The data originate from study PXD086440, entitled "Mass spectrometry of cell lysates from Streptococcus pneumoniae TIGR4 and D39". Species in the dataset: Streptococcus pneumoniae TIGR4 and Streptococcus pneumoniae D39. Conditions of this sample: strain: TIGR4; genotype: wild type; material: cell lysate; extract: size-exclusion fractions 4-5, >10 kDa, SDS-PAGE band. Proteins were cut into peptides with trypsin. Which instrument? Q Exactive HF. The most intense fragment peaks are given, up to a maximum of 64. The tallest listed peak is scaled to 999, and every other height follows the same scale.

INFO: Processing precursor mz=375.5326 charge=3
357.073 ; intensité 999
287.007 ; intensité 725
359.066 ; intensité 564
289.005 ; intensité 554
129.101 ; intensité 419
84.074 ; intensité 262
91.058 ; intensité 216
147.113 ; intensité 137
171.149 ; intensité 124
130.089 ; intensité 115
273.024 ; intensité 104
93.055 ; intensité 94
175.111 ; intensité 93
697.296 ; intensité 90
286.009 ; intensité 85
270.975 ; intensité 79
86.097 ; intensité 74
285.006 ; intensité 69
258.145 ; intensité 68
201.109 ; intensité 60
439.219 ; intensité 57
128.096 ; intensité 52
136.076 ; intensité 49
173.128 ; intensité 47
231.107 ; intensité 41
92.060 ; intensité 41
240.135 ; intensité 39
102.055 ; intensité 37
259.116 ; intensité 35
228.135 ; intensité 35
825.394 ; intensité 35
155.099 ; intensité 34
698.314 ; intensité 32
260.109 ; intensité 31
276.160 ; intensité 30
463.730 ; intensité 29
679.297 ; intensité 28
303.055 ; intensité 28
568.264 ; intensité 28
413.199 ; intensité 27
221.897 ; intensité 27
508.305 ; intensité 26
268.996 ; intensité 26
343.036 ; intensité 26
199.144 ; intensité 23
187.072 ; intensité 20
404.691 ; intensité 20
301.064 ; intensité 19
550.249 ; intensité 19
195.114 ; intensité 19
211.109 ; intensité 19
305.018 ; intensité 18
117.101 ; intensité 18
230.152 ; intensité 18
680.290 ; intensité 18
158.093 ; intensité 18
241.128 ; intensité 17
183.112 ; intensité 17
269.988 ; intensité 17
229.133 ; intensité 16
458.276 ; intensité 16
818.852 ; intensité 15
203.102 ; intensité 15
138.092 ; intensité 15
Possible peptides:
1) VVTKEEYEK (90%)
Theoretical neutral mass: 1123.5761 Da; Precursor mass error: -0.1 ppm; Intensity explained: 21%; Bond coverage: 7 of 8; Order not shown by the fragments: none
Interpreted peaks:
y1 147.113
y2 276.160
y3 439.219
y4 568.264
y5 697.296
y6 825.394
y6²⁺ 413.199
y7²⁺ 463.730
b2 199.144
y1-H2O 129.101
y2-H2O 258.145
y3-H2O²⁺ 211.109
y4-H2O 550.249
y5-H2O 679.297
y5-NH3 680.290
y6-NH3²⁺ 404.691
a2 171.149
imm. E 102.055
imm. Y 136.076